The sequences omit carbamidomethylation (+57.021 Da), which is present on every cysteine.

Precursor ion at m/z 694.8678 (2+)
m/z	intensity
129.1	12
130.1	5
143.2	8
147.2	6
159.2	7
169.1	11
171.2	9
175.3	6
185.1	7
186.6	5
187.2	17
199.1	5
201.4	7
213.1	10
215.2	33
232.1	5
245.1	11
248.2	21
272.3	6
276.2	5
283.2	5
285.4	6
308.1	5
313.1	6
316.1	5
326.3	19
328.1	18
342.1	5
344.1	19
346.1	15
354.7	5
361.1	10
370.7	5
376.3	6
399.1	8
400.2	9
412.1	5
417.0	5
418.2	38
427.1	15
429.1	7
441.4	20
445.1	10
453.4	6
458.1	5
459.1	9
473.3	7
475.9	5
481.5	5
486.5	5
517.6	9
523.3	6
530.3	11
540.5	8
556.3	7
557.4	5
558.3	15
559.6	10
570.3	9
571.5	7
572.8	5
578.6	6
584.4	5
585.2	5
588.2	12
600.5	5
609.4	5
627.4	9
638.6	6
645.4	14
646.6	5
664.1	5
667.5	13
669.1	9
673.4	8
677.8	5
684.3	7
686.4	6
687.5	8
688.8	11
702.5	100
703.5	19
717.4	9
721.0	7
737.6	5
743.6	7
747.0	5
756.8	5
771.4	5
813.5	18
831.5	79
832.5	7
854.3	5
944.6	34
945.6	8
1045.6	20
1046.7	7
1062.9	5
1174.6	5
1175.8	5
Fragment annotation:
y1: 147.2
y2: 248.2
y3: 361.1
y4: 418.2
y7: 645.4
y8: 702.5
y9: 831.5
y10: 944.6
y11: 1045.6
y11^2+: 523.3
y12: 1174.6
b2: 215.2
b3: 344.1
b4: 445.1
b5: 558.3
b6: 687.5
y1-H2O: 129.1
y4-H2O: 400.2
y6-H2O: 570.3
y7-H2O: 627.4
y9-H2O: 813.5
b4-H2O: 427.1
b9-H2O: 854.3
a2: 187.2
a3: 316.1
a5: 530.3
y7 isotope: 646.6
y8 isotope: 703.5
y9 isotope: 832.5
y10 isotope: 945.6
y11 isotope: 1046.7
Peptide: VDETLEGGAVGLTK 0.99
Modifications: none; Chemical formula: C59H101N15O23; Calculated mass: 1387.7195 Da; Explained intensity: 53%; Backbone bonds with an ion: 10 of 13; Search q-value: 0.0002; Protein: Small ribosomal subunit protein uS2 (rpsB, A9W4G3); Protein positions: 118-131; Order taken from the database: V1-D2, G8-V10

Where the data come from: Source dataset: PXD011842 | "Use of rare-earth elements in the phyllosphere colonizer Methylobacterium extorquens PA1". The sample comes from Methylorubrum extorquens PA1. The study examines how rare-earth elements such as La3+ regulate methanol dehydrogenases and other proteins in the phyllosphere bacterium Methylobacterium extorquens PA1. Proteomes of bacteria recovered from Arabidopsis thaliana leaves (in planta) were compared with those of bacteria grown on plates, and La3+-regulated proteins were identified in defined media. Cleaved with trypsin. The instrument was Orbitrap Fusion, and the fragmentation method was HCD. Fragment m/z values are accurate only to about 0.5.